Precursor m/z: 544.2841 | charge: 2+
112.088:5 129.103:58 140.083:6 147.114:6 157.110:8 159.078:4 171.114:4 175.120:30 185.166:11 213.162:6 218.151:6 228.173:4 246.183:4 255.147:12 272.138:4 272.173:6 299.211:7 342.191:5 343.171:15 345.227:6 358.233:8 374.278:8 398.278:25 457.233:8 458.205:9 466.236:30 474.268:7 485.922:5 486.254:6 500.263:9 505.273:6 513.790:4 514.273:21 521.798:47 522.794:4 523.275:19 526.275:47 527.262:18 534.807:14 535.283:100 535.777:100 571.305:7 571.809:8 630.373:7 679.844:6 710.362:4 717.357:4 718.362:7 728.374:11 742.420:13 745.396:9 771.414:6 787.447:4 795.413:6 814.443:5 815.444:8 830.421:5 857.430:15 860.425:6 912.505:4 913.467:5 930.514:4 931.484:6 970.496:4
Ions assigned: 112.088 [Imm-R-NH3] | 157.110 [y1-H2O] | 175.120 [y1] | 343.171 [b3] | 345.227 [y3] | 457.233 [b8^2] | 458.205 [b4] | 474.268 [y4] | 500.263 [y8-NH3^2] | 535.283 [p-H2O^2] | 535.777 [p-NH3^2] | 630.373 [y5] | 728.374 [y6-NH3] | 745.396 [y6] | 860.425 [y7] | 913.467 [b8]
Putative peptide: ARDDRELGR (prob. 95%)
Formula: C42H74N18O16; Matched intensity: 39%; Bonds covered: 6 of 8; Source protein: Benzoyl-CoA reductase subunit B (DEACI_1856, A0A8S0VWT2); Residues: 183-191; Protein's organism: Acididesulfobacillus acetoxydans; Neutral mass: 1086.554 Da

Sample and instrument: The sample analysed here came from Acididesulfobacillus acetoxydans. Acididesulfobacillus acetoxydans, an acidophilic sulfate reducer, was grown with nitrate or sulfate as electron acceptor to find enzymes of dissimilatory nitrate reduction to ammonium. Comparative proteomics of four biological replicates per condition was performed. Conditions of this sample: strain: DSM 29876; material: cells; medium: anoxic basal medium with glycerol and yeast extract; time: mid-exponential phase; treatment: sulfate as electron acceptor (20 mM sulfate). Digestion protease: trypsin. Acquired on Orbitrap Exploris 480 with HCD.